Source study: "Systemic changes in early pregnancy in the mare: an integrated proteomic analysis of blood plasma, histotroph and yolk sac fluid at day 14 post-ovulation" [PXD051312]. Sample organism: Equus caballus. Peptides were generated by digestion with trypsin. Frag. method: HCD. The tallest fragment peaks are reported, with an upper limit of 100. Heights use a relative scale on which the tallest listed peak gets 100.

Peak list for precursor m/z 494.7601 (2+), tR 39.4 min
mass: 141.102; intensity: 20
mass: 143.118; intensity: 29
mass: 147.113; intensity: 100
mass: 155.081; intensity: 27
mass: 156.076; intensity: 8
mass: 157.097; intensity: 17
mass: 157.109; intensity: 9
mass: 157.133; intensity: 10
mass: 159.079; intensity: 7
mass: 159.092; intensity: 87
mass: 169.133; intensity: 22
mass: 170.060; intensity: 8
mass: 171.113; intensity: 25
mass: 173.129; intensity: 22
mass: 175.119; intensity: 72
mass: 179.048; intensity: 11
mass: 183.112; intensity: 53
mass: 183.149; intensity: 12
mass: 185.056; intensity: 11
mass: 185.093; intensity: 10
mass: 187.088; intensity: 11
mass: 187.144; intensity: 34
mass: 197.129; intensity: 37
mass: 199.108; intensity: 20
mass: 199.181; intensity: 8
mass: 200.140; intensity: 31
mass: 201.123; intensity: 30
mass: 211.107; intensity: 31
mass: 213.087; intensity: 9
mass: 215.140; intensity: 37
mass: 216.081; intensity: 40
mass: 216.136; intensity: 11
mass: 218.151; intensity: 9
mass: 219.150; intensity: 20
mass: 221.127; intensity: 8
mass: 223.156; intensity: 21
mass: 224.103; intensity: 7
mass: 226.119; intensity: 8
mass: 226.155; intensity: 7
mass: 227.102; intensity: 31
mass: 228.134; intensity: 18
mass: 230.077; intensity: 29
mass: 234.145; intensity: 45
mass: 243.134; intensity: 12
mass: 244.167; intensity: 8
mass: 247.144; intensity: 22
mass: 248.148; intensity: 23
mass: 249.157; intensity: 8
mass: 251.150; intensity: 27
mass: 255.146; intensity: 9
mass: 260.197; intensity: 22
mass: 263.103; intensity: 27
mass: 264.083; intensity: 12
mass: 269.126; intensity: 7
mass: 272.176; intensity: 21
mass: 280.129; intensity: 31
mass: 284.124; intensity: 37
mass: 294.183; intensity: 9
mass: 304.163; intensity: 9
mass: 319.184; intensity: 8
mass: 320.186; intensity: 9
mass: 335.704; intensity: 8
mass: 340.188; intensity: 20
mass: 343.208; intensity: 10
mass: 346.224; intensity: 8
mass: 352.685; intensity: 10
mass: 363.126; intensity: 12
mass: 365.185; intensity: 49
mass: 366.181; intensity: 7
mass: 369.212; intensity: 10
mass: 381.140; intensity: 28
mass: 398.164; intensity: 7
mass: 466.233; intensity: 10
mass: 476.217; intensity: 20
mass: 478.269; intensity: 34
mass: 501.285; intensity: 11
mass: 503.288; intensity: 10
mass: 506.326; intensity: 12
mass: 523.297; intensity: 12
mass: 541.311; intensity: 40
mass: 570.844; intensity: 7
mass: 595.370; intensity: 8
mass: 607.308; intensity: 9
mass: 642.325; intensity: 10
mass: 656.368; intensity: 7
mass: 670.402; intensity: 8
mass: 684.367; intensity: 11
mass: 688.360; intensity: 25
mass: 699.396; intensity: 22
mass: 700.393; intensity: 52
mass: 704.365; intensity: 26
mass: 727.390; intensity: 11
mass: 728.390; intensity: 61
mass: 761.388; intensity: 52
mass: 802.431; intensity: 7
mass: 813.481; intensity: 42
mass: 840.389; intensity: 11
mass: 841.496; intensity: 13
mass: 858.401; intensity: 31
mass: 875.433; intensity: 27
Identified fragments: 147.11 (y1+ +K); 234.15 (y2+ +S); 365.19 (y3+ +M); 478.27 (y4+ +I); 607.31 (y5+ +E); 304.16 (y5++); 704.37 (y6+ +P); 352.69 (y6++); 761.39 (y7+ +G); 875.43 (y8+ +N); 228.13 (b2+ +IN); 216.14 (y2-H2O+); 858.40 (y8-NH3+); 211.11 (b2-NH3+); 200.14 (a2+); 269.13 (int. NGP); 284.12 (int. GPE); 340.19 (int. PEI); 398.16 (int. NGPE)
Assignment: INGPEIMSK, 0.99
Modifications: none; Monoisotopic mass: 987.5059 Da; Precursor mass error: -0.3 ppm; Backbone bonds with an ion: 8 of 8; From protein: Transitional endoplasmic reticulum ATPase (VCP, A0A3Q2HWP9); Species: Equus caballus